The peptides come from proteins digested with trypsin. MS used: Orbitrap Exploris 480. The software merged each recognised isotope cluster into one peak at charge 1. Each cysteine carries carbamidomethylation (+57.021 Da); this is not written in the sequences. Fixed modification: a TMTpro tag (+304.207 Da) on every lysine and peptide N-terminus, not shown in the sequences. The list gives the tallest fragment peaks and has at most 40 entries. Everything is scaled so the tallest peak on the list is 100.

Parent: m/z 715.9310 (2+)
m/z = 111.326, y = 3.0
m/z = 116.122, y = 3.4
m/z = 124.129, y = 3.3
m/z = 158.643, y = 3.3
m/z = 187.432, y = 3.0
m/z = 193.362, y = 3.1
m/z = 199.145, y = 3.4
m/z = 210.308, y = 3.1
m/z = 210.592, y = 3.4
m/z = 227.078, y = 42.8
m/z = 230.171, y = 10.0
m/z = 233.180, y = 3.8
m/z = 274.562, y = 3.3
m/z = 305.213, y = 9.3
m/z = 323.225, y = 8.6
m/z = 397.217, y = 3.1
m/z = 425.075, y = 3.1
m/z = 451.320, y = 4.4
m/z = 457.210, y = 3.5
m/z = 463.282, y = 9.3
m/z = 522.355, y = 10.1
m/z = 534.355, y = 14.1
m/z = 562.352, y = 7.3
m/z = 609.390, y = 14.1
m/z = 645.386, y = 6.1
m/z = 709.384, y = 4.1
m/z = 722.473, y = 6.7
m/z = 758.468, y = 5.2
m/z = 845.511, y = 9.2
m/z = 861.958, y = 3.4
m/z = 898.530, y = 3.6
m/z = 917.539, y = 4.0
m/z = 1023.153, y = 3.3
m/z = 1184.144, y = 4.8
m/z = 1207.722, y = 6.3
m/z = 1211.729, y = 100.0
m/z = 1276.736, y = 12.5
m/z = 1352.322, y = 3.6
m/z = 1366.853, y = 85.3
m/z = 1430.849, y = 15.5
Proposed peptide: GTVM(ox)ISAK [99%]
Mass error: +1.0 ppm | Intensity explained: 24% | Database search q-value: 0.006 | Observed mass: 1429.847 Da
Fragment assignments:
305.213  intact tag
451.320  y1
463.282  b2
522.355  y2
534.355  a3
562.352  b3
609.390  y3
645.386  b4-CH4SO
709.384  b4
722.473  y4
758.468  b5-CH4SO
1430.849  precursor